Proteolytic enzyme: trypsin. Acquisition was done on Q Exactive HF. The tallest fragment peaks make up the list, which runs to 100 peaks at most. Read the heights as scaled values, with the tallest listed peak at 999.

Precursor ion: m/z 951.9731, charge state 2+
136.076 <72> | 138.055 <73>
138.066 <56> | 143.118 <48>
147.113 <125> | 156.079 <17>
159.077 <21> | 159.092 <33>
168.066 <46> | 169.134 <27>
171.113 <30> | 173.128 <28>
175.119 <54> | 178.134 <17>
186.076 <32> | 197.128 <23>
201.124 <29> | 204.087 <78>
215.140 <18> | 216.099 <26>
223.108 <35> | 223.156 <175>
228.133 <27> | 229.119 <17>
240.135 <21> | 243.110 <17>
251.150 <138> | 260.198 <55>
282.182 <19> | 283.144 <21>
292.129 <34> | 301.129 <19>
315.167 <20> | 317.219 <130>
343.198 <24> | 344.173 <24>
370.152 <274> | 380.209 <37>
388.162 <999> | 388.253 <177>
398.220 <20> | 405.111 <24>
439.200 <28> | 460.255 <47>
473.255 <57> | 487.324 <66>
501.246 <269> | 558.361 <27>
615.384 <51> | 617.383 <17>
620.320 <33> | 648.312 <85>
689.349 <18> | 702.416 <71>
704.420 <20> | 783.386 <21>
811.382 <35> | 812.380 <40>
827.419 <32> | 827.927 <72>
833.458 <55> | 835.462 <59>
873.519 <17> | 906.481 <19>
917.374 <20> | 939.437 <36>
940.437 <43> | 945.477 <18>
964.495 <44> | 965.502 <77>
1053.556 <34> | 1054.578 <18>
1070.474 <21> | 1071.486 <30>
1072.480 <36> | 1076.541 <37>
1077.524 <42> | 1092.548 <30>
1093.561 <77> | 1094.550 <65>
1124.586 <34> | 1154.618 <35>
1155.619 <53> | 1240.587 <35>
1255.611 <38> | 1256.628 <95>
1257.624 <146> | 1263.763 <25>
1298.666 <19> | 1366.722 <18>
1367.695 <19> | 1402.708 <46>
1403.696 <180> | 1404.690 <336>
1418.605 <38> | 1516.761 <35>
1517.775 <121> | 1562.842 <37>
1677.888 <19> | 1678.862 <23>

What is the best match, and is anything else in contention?
SYHIFYQMMSGAVAGLK [very strong, 99%]

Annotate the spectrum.
147.113: y1 | 260.198: y2 | 317.219: y3 | 388.253: y4 | 487.324: y5 | 558.361: y6 | 615.384: y7 | 702.416: y8 | 833.458: y9 | 964.495: y10 | 1092.548: y11 | 1255.611: y12 | 388.162: b3 | 501.246: b4 | 648.312: b5 | 811.382: b6 | 939.437: b7 | 1070.474: b8 | 343.198: y8-NH3++ | 370.152: b3-H2O | 223.108: a2 | 473.255: a4 | 620.320: a5 | 783.386: a6 | 143.118: int. AV-CO | 171.113: int. AV | 216.099: int. SGA | 223.156: int. HI-CO | 228.133: int. GAV | 251.150: int. HI | 292.129: int. YQ | 301.129: int. YH | 315.167: int. SGAV | 398.220: int. HIF | 439.200: int. FYQ | 136.076: imm Y